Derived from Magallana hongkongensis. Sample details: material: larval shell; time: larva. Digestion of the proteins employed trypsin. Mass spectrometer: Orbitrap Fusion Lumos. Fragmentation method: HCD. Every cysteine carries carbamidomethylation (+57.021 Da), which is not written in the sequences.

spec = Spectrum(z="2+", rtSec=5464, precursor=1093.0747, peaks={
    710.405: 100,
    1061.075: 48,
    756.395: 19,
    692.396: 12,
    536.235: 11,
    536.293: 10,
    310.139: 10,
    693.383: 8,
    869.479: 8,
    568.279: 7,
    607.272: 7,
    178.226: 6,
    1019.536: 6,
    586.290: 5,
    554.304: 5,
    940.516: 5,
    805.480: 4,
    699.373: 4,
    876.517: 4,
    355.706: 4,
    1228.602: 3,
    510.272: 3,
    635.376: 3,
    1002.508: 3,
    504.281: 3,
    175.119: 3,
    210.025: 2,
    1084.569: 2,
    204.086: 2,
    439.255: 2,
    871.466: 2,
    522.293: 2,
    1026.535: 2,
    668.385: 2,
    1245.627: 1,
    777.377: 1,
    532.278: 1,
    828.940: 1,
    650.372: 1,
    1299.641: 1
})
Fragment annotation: y1+ +R (175.119), y7+ (710.405), y10+ +PPD (1019.536), y10++ (510.272), y12+ +PE (1245.627), b4+ (439.255), b5+ +M[+15.9949] (586.290), b6+ +L (699.373), b7+ +G (756.395), b8+ +L (869.479), b9+ +A (940.516), y7-NH3+ (693.383), y10-NH3+ (1002.508), y12-NH3+ (1228.602), y13-NH3+ (1299.641), b5-CH4SO+ (522.293), b5-H2O+ (568.279), b6-CH4SO+ (635.376), b7-CH4SO+ (692.396), b8-CH4SO+ (805.480), b9-CH4SO+ (876.517), precursor-CH4SO++ (1061.075), precursor-NH3++ (1084.569), int PPD (310.139), int PEPPD (536.235), int PPAGGR (536.293)
Top candidate: [-17.0265]-QLITM[+15.9949]LGLAPEPPDPPAGGRR
ID confidence: 90%
Next best: none
Modified residues: cyclisation to pyroglutamate on the N-terminus and oxidation on M5
Elemental formula: C96H157N27O29S
Precursor error: -0.6 ppm
Share of listed intensity explained: 88%
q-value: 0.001
Measured neutral mass: 2184.135 Da
Order not shown by the fragments: Q1-T4, P10-E11, P12-D14, P15-R20